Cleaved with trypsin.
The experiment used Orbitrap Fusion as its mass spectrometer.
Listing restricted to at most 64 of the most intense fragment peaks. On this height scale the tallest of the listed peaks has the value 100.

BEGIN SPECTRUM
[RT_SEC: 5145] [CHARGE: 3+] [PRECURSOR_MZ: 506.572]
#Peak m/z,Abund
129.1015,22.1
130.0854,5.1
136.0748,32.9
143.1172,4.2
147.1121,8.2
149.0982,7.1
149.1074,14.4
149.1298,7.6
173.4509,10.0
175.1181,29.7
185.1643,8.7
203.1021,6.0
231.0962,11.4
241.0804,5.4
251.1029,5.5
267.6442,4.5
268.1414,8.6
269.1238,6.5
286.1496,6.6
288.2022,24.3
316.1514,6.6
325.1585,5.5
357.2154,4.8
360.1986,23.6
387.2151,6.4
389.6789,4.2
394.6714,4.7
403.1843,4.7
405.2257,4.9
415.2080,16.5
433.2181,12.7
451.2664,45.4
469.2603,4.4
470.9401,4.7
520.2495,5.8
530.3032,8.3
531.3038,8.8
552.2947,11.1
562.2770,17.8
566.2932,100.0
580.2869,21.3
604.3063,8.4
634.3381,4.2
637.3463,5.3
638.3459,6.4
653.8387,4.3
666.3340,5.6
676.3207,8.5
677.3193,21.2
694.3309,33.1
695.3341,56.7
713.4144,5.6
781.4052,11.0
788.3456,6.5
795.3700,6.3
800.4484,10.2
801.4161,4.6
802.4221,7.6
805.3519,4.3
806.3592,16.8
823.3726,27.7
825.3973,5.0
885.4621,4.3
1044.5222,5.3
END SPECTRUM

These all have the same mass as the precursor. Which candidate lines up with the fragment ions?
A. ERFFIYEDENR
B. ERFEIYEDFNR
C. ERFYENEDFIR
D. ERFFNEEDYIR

D, that is, ERFFNEEDYIR.

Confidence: 99%
Marked peaks: 566.2932 [y4] | 695.3341 [y5] | 451.2664 [y3] | 694.3309 [b5] | 136.0748 [imm(Y)] | 175.1181 [y1] | 823.3726 [b6] | 288.2022 [y2] | 580.2869 [b4] | 677.3193 [y5-18] | 562.2770 [b4-18] | 415.2080 [b3-18] | 433.2181 [b3] | 552.2947 [a4] | 268.1414 [b2-18] | 676.3207 [b5-18] | 286.1496 [b2] | 269.1238 [b2-17] | 666.3340 [a5] | 405.2257 [a3] | 403.1843 [b6-18^2]